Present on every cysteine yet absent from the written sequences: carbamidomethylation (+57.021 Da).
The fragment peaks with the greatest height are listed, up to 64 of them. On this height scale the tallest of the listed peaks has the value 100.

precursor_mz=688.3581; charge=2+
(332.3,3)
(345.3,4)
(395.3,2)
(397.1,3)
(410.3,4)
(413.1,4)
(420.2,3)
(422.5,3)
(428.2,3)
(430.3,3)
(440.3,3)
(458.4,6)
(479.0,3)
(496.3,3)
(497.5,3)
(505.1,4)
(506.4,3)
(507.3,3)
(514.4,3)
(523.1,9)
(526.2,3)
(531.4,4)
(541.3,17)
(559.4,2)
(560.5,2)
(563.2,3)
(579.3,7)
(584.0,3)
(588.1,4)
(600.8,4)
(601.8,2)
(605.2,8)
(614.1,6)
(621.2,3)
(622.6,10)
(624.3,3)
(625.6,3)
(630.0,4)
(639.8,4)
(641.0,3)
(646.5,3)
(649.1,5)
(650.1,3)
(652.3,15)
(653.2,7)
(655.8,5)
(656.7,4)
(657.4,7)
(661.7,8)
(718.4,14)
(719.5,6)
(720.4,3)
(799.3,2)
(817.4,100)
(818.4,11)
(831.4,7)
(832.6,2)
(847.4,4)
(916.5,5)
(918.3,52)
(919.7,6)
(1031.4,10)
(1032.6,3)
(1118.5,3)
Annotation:
* 541.3 = b6-H2O
* 605.2 = y7
* 799.3 = y9-H2O
* 817.4 = y9
* 818.4 = y9 M+1
* 918.3 = y10
* 1031.4 = y11
* 1118.5 = y12
Best candidate: ISGSLTPDSSVAGGK
Est. probability: 99%
Next best: none found
Modified residues: none; Cleavages seen: 5 of 14; Organism: Saccharomyces cerevisiae; Neutral mass: 1374.702 Da; Stretches of unproven order: I1-G3, P7-D8, S9-K15

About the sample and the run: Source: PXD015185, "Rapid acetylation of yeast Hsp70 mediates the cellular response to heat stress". Sample species: Saccharomyces cerevisiae. Digestion was done with trypsin. Fragment m/z values are accurate only to about 0.5.